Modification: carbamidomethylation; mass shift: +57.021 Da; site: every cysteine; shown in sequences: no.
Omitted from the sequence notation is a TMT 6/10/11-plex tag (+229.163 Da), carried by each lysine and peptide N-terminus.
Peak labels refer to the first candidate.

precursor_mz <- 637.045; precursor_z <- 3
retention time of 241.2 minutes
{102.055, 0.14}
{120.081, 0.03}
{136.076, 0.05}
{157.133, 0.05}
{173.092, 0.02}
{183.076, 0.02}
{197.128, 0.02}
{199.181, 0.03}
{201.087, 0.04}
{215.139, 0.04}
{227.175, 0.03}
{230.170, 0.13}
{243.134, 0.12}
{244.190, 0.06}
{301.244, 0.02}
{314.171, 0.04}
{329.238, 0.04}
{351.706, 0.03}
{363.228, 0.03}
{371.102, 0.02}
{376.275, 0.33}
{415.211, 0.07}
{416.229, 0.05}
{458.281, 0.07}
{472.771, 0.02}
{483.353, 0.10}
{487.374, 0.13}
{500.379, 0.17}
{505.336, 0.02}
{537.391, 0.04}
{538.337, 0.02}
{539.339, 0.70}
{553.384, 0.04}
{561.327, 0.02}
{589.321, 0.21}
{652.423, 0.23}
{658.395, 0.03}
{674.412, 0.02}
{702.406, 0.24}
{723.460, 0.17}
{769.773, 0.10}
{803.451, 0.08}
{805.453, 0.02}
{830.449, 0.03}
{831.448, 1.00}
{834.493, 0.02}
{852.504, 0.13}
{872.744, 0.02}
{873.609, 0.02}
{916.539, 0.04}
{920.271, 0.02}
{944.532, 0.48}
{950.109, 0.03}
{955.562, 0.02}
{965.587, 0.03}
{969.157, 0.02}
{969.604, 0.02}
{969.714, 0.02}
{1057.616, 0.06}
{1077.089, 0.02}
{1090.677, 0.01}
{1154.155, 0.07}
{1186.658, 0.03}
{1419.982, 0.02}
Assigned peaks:
immonium E: 102.06
immonium Y: 136.08
int EA-CO: 173.09
int EA-H2O: 183.08
int II-CO: 199.18
int EA: 201.09
int LE-CO: 215.14
int II: 227.18
whole tag: 230.17
int LE: 243.13
a1: 301.24
int IEA: 314.17
b1: 329.24
y1: 376.28
b2: 458.28
y2: 539.34
a3: 561.33
b3: 589.32
y3: 652.42
a4: 674.41
b4: 702.41
y4: 723.46
a5: 803.45
b5: 831.45
y5-H2O: 834.49
y5: 852.50
a6: 916.54
b6: 944.53
y6: 965.59
b7: 1057.62
b8: 1186.66
ID: VEMLEIIEAIYK [confident, 99%]
Modified residues: only the fixed ones; Molecular formula: C83[13C]8H151N15[15N]2O24S; Intensity explained: 77%; Protein match: Visinin-like protein 1 (Vsnl1, P62761); Taxon: Mus musculus; Residues the ladder does not order: none

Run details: Sample species: Mus musculus. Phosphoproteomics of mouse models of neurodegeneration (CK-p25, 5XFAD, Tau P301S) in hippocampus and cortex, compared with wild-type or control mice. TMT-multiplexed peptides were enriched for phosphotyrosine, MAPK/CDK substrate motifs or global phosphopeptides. The sample was digested using trypsin. Peptides were fragmented with HCD.